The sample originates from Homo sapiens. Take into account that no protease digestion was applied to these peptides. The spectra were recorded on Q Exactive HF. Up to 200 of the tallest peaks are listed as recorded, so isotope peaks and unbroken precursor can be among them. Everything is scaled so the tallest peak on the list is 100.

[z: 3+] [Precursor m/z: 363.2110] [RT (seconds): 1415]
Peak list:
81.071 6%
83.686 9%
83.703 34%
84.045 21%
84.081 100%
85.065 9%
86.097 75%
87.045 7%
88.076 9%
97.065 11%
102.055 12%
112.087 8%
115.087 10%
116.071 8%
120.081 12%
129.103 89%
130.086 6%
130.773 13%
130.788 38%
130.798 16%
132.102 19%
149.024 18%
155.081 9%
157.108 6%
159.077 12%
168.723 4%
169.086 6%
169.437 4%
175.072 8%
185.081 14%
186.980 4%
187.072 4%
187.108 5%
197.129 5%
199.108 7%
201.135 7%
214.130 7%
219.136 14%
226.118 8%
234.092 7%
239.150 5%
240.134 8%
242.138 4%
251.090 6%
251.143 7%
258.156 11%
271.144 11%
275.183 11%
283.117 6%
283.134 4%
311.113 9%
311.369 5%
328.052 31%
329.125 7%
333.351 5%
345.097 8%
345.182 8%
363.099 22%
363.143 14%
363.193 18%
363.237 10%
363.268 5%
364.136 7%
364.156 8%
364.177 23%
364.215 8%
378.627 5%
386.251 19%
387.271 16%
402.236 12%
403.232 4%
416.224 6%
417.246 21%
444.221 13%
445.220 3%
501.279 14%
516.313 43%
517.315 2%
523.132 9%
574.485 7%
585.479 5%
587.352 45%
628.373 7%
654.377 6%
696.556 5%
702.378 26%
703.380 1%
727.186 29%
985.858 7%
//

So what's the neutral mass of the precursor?
Multiplying (m/z − 1.00728) by 3 gives a neutral mass of 1086.611 Da.

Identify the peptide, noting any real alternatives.
1. RTKDAVREL - near certain, 99%

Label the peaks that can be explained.
132.102 -> y1 | 417.246 -> y3 | 516.313 -> y4 | 587.352 -> y5 | 702.378 -> y6 | 258.156 -> b2 | 386.251 -> b3 | 501.279 -> b4 | 251.143 -> b4++ | 242.138 -> b4-H2O++ | 84.045 -> immonium E-H2O | 84.081 -> immonium K-NH3 | 86.097 -> immonium L/I | 102.055 -> immonium E | 112.087 -> immonium R-NH3 | 517.315 -> y4 13C | 703.380 -> y6 13C